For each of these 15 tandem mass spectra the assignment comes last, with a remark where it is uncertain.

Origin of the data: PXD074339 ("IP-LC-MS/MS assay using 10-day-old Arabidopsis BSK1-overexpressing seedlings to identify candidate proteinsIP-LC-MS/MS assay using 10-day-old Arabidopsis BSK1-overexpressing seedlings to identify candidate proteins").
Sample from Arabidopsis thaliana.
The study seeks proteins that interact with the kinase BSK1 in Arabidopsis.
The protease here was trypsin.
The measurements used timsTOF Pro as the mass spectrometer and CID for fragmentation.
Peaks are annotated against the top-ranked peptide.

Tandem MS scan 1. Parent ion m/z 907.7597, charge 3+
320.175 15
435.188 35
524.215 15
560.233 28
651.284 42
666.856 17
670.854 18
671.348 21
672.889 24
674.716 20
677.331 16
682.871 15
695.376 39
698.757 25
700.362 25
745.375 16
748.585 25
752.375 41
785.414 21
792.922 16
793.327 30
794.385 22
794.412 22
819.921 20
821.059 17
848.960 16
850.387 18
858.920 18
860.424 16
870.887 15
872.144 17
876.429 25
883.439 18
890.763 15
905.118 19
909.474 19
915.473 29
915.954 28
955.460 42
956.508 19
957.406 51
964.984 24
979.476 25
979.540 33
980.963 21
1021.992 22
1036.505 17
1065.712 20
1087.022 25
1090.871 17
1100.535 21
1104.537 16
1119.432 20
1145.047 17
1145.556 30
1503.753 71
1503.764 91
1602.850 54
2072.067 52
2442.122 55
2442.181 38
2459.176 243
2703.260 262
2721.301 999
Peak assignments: y7 = 793.33; y9 +YY = 1119.43; y9²⁺ = 560.23; y13²⁺ = 794.39; y16²⁺ +QLE = 979.48; y18²⁺ +EL = 1100.54; b4 = 435.19; b13 = 1503.75; b13²⁺ = 752.38; b15²⁺ +VY = 883.44; b16²⁺ +Y = 964.98; b17²⁺ +N = 1021.99; y14-NH3²⁺ = 850.39; y21-NH3 = 2442.12
Call: YVGDSELQLERVNVYYNEASC[Carbamidomethyl]GR (probable)
Precursor error: +2.7 ppm; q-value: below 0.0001; Source protein: Tubulin beta-7 chain (TUBB7, P29515); Protein positions: 36-58

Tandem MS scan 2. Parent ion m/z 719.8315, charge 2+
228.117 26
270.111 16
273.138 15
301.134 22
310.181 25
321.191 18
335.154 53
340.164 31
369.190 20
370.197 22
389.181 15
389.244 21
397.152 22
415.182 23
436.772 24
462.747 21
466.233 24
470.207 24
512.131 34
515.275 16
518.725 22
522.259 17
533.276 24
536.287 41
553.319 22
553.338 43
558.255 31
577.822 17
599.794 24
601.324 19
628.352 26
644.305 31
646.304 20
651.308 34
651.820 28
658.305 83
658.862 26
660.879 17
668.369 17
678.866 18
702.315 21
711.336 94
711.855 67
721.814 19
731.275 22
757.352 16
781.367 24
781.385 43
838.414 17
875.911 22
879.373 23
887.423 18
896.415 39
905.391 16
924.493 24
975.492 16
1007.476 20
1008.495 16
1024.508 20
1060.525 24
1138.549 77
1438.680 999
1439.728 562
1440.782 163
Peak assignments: y2 +C[Carbamidomethyl]R = 335.15; y6 = 781.37; y7 +D = 896.42; y8 +K = 1024.51; y9 +N = 1138.55; y10²⁺ +Y = 651.31; b2 +HY = 301.13; b3 +N = 415.18; b5 +KD = 658.31; b8 +FGI = 975.49; y7-NH3 = 879.37; y8-NH3 = 1007.48; a2 = 273.14; precursor-NH3²⁺ = 711.34; precursor = 1438.68
Call: HYNKDFGIEC[Carbamidomethyl]R (probable)
Precursor error: +1.7 ppm; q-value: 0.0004; Source protein: GDP-mannose 3,5-epimerase (At5g28840, Q93VR3); Protein positions: 187-197

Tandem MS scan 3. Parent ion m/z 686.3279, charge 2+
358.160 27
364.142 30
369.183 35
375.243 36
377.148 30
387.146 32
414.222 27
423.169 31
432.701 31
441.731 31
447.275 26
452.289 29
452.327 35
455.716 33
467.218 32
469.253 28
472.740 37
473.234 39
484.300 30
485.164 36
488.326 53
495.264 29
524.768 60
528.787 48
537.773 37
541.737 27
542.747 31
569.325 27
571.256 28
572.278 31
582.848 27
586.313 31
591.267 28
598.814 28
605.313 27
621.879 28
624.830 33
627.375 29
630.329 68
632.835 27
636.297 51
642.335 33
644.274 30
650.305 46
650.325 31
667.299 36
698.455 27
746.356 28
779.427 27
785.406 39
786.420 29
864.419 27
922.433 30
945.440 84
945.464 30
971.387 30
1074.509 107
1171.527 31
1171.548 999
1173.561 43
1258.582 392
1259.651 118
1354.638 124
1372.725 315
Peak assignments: y4 = 488.33; y6 +C[Carbamidomethyl]H = 785.41; y7 +C[Carbamidomethyl] = 945.44; y9 +PE = 1171.53; y10 +S = 1258.58
Call: ISPEC[Carbamidomethyl]C[Carbamidomethyl]HLISR (probable)
Precursor error: -1.6 ppm; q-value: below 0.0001

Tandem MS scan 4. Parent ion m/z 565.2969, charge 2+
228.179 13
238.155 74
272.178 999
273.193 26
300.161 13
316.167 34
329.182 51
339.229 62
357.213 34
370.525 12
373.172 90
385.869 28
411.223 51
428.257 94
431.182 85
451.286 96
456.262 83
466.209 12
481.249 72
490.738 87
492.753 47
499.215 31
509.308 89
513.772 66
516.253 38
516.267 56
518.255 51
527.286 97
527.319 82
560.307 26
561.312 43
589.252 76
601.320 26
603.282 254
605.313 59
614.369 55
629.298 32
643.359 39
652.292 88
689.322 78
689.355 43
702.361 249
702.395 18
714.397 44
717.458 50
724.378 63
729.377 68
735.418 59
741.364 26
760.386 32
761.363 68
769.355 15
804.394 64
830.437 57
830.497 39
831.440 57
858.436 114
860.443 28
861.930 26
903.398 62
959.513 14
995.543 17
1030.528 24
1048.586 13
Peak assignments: y2 +PR = 272.18; y4 +ED = 516.25; y5 +S = 603.28; y6 +V = 702.36; y7 +K = 830.44; y9 +AE = 1030.53; b3 +VAE = 300.16; b4 +K = 428.26; b5 +V = 527.32; b6 +S = 614.37; b8 +ED = 858.44; y4-NH3 = 499.22; b4-NH3 = 411.22; b5-H2O = 509.31; y7 M+1 = 831.44
Call: VAEKVSEDPR (secure)
Precursor error: +1.5 ppm; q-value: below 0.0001

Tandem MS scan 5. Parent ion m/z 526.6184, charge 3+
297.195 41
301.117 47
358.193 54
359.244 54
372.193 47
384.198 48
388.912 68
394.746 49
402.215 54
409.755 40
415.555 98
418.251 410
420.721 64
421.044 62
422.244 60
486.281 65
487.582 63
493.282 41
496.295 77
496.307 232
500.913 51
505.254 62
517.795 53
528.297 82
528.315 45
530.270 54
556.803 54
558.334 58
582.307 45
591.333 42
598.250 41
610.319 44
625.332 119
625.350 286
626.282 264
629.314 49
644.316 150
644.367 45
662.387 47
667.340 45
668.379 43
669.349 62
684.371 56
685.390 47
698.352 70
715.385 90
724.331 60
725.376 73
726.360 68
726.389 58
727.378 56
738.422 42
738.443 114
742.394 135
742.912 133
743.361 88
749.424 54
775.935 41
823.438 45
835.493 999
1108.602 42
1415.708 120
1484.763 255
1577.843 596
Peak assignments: y3 +IAR = 359.24; y4 +H = 496.30; y5 +E = 625.35; y6 +L = 738.42; y7 +P = 835.49; y7²⁺ = 418.25; y13²⁺ = 725.38; b5 = 530.27; b6 +N = 644.32; b7 +V = 743.36; b7²⁺ = 372.19; b8²⁺ +P = 420.72; b11²⁺ +LEH = 610.32; b4-NH3 = 384.20; b6-H2O = 626.28; b7-NH3 = 726.36; a7 = 715.39; internal GEN = 301.12; internal LEHI = 493.28
Call: KNTGENVPLEHIAR (probable)
Precursor error: +0.8 ppm; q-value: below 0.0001

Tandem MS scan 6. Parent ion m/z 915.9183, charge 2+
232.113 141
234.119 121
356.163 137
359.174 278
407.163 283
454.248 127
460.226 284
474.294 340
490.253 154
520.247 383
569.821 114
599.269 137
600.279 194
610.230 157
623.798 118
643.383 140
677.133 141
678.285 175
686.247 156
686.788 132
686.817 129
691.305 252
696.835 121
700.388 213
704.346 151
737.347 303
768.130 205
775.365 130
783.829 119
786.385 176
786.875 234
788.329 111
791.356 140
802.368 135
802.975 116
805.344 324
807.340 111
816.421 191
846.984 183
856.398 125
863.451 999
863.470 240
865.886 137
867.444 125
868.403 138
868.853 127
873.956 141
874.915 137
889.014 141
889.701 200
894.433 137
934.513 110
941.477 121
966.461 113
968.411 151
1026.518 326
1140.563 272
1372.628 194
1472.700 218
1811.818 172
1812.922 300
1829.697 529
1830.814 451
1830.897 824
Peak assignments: y6 = 863.45; y7 +Y = 1026.52; y8 +N = 1140.56; y12²⁺ = 786.39; b4 = 460.23; b6 +C[Carbamidomethyl]A = 691.31; b7 +N = 805.34; b8 +Y = 968.41; a2 = 232.11
Call: C[Carbamidomethyl]VVTC[Carbamidomethyl]ANYPEYWIR (probable)
Precursor error: -0.5 ppm; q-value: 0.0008

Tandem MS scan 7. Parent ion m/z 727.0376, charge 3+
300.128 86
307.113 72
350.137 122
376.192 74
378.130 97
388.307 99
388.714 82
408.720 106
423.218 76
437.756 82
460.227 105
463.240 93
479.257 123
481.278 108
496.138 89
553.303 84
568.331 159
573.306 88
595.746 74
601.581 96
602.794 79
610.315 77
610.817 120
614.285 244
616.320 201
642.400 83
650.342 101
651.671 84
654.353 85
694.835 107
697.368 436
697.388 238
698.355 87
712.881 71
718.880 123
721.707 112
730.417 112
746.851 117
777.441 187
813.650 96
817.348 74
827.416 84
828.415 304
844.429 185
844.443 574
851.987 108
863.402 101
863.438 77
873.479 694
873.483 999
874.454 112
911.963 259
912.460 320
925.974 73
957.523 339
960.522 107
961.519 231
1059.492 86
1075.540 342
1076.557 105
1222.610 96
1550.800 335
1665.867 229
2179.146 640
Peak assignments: y7²⁺ = 388.71; y8 +P = 873.48; y9 +S = 960.52; y10 +D = 1075.54; y11 +F = 1222.61; y15²⁺ = 863.44; y16²⁺ +P = 911.96; b6 = 697.37; b7 +F = 844.43; b8 +L = 957.52; b8²⁺ = 479.26; b10²⁺ +FD = 610.32; y11-H2O²⁺ = 602.79; b7-NH3 = 827.42; internal FDS = 350.14; internal LFD = 376.19; internal PSDDAK = 614.29; y16²⁺ M+1 = 912.46
Call: DLKPENFLFDSPSDDAKLK (probable)
Precursor error: +3.0 ppm; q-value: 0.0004; Source protein: Calcium-dependent protein kinase 4 (CPK4, Q38869); Protein positions: 149-167

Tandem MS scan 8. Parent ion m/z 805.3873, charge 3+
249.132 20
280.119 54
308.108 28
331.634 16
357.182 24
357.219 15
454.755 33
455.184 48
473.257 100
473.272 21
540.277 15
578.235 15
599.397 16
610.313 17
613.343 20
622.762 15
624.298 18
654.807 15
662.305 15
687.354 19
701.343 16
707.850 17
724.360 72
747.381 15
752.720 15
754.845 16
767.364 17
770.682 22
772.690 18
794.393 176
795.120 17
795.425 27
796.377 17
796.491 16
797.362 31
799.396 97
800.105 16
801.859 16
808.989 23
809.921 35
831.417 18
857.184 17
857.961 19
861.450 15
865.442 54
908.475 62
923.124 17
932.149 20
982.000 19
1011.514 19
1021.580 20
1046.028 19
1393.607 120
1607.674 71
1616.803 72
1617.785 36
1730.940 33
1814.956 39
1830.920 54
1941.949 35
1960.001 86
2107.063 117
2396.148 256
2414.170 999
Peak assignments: y4 = 473.26; y5 +H = 610.31; y6 +N = 724.36; y8 +IA = 908.48; y9 +L = 1021.58; y14 = 1616.80; y15²⁺ +L = 865.44; y16 +T = 1830.92; y17 +E = 1960.00; y18 +F = 2107.06; b2 +C[Carbamidomethyl]F = 308.11; b3 +F = 455.18; b11 = 1393.61; y11-NH3²⁺ = 624.30; y17-H2O = 1941.95; b13-NH3²⁺ = 801.86; a2 = 280.12; precursor-H2O³⁺ = 799.40; precursor = 2414.17; internal NEL = 357.18
Call: C[Carbamidomethyl]FFETLHSQNELIANHPNSR (probable)
Precursor error: +6.9 ppm; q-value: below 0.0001

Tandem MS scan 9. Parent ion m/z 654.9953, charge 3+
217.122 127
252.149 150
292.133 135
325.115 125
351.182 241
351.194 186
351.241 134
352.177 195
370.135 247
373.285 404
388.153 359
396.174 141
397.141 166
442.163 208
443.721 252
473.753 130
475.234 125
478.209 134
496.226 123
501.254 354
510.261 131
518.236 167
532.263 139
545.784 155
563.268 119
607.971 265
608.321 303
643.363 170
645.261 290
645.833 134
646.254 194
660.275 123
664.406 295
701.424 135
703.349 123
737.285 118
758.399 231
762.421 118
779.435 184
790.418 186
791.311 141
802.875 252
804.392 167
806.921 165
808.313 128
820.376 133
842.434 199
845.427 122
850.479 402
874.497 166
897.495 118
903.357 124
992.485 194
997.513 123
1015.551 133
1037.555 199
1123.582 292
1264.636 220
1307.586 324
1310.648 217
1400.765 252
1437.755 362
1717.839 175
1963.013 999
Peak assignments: y7 = 701.42; y11 = 1015.55; y14²⁺ +AAK = 643.36; y15 +D = 1400.77; y16²⁺ +D = 758.40; y17²⁺ +P = 806.92; y18²⁺ +A = 842.43; b4 = 351.18; b6 +PD = 563.27; b9 +DAA = 820.38; b11²⁺ +KA = 510.26; b18²⁺ = 802.88; b19 +L = 1717.84; b7-H2O = 660.28; b11-H2O²⁺ = 501.25; a3 = 252.15; precursor = 1963.01
Call: AAHAPDDAAKAAGDAAAELVK (probable)
Precursor error: -8.4 ppm; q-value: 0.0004

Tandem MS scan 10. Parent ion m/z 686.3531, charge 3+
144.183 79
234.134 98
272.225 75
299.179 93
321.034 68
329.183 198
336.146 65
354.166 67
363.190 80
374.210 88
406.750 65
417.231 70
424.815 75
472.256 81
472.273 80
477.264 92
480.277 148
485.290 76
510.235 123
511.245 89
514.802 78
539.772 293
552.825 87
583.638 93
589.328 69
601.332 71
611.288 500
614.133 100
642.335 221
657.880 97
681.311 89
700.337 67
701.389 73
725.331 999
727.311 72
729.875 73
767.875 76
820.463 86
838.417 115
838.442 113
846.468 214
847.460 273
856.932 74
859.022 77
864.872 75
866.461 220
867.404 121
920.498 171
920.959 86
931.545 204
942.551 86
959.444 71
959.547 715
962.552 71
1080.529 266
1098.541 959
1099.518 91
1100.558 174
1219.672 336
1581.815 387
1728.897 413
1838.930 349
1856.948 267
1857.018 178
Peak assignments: y4 = 510.24; y5 +T = 611.29; y6 +N = 725.33; y7 +L = 838.42; y9 +PY = 1098.54; y14 = 1581.82; y15 +F = 1728.90; y16 +Q = 1856.95; b3 +SIQ = 329.18; b8 = 846.47; b9 +I = 959.55; b9²⁺ = 480.28; b11 +PY = 1219.67; y6-H2O²⁺ = 354.17; y9-H2O = 1080.53; y16-H2O = 1838.93; b11-H2O²⁺ = 601.33; b12-H2O²⁺ = 657.88; a9 = 931.55; internal IPY = 374.21
Call: SIQFGQKGIPYLNTYDGR (probable)
Precursor error: -0.2 ppm; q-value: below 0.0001

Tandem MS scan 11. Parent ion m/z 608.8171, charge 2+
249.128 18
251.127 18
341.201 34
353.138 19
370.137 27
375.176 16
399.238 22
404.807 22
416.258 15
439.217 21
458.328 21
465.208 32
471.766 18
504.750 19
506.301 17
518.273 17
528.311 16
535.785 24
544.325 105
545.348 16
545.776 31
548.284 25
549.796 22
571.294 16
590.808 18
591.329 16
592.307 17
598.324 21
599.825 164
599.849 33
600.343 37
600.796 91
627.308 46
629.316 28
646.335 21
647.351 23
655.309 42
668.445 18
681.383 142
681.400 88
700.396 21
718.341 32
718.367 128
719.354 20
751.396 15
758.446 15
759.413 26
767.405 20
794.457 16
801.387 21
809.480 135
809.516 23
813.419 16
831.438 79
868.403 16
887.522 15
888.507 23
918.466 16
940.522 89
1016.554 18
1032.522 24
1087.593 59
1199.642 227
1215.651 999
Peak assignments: y4 = 544.33; y5 +H = 681.38; y6 +K = 809.48; y7 +M = 940.52; y8 +F = 1087.59; y3-NH3 = 399.24; y8-NH3²⁺ = 535.79; b5-H2O = 655.31; a2 = 249.13
Call: EFMKHQQLR (secure)
Precursor error: +1.1 ppm; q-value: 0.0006; Source protein: 2S seed storage protein 5 (SESA5, Q9FH31); Protein positions: 46-54

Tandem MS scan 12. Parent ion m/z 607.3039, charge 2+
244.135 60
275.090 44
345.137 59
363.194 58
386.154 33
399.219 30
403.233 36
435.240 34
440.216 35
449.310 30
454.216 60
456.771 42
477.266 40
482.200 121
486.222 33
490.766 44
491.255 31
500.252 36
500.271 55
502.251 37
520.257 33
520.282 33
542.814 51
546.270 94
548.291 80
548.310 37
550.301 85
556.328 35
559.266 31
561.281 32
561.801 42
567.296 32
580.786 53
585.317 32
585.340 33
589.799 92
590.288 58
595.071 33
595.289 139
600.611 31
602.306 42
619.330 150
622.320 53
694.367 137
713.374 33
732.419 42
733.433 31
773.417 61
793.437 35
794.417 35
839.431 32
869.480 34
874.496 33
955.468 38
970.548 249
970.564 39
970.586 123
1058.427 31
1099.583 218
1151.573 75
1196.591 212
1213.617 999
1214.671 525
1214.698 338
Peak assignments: y4 = 520.26; y5 +V = 619.33; y6 +I = 732.42; y7 +H = 869.48; y7²⁺ = 435.24; y9 +TE = 1099.58; b3 +NTE = 345.14; b4 +H = 482.20; b5 +I = 595.29; b6 +V = 694.37; b7 +V = 793.44; y2-NH3 = 244.14; y4-H2O = 502.25; y5-NH3 = 602.31; y8-H2O²⁺ = 490.77; y8-NH3²⁺ = 491.26; a5 = 567.30
Call: NTEHIVVC[Carbamidomethyl]NK (probable)
Precursor error: +0.9 ppm; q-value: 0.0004

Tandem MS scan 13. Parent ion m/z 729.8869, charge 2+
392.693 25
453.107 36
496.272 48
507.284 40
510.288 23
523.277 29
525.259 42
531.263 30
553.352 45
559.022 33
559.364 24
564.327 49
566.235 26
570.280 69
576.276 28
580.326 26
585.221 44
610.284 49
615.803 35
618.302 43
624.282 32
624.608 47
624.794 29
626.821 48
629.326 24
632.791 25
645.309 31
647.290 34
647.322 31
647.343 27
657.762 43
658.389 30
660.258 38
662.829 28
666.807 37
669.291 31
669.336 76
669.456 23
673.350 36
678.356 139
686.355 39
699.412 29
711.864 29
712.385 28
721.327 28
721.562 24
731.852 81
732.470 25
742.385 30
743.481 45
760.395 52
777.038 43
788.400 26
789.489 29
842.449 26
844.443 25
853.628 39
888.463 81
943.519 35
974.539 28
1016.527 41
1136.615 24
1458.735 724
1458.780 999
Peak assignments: y5 = 576.28; y6 +A = 647.32; y7 +I = 760.40; y8 +Q = 888.46; y9 +Q = 1016.53; y7-H2O = 742.39; precursor = 1458.78
Call: SVQKQQIASENAR (probable)
Precursor error: +0.4 ppm; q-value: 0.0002

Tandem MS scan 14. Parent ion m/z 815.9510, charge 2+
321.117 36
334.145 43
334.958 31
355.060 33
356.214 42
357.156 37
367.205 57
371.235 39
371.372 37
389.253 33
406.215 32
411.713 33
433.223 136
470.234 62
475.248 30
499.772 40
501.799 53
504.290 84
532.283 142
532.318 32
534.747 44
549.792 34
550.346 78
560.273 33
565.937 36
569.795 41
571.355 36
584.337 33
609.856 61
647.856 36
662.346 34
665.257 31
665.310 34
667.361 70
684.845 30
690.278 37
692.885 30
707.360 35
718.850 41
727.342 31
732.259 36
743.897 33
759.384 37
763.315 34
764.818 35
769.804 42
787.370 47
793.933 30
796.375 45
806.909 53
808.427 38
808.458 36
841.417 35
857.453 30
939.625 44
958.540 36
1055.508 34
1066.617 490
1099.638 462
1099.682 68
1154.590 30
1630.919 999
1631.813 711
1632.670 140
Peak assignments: y6 = 808.46; y8²⁺ +PP = 501.80; y9 +P = 1099.64; y12²⁺ +EGV = 692.89; b5 = 532.28; a5 = 504.29; precursor = 1630.92
Call: VFEGVPPPYDKVKR (probable)
Precursor error: -0.3 ppm; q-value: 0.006; Source protein: Large ribosomal subunit protein uL13y (RPL13AB, Q9LRX8); Protein positions: 109-122

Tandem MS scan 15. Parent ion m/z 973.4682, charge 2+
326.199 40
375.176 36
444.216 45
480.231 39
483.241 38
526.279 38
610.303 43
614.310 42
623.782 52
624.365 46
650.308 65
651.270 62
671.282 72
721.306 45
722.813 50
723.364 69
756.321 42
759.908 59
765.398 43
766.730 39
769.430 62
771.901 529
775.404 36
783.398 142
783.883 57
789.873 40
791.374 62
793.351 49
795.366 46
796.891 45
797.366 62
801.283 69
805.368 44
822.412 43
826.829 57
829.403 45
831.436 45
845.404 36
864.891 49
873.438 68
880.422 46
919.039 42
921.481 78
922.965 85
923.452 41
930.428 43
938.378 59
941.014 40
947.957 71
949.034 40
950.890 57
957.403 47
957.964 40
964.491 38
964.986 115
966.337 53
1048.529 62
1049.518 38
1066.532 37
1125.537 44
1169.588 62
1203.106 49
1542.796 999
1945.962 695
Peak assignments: y5 = 723.36; b7 = 650.31; y9-H2O = 1049.52; b5-H2O = 444.22
Call: TTTGTTSQTSVTGLFQC[Carbamidomethyl]R (uncertain)